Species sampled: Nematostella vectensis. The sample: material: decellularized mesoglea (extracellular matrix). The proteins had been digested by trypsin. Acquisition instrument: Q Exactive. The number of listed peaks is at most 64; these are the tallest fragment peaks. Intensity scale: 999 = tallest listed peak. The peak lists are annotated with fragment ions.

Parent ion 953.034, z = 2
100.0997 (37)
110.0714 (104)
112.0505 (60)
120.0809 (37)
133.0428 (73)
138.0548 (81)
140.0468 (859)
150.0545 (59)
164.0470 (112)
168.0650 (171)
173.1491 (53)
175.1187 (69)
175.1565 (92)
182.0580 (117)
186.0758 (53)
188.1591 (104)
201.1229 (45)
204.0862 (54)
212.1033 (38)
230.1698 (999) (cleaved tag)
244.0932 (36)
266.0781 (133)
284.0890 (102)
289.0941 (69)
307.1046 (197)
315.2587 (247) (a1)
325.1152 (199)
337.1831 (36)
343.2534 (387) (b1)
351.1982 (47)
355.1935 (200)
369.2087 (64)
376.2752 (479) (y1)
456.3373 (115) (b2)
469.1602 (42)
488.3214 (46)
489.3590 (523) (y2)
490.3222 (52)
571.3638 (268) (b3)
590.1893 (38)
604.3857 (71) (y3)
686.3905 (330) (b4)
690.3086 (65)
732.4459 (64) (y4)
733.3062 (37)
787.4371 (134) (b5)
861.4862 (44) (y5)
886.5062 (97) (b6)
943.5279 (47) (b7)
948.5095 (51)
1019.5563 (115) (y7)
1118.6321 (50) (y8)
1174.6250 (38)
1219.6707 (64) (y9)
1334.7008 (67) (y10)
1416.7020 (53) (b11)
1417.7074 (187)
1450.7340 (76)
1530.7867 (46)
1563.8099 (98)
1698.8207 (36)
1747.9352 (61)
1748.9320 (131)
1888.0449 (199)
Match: [TMT6plex]-IIDDTVGTEQDIK[TMT6plex]
Chance of being right: 99%
Formula: C77[13C]8H143N17[15N]2O29
Calculated mass: 1904.0508 Da
Share of listed intensity explained: 48%
Backbone bonds with an ion: 12 of 12
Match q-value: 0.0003
Residues whose order the peaks leave open: none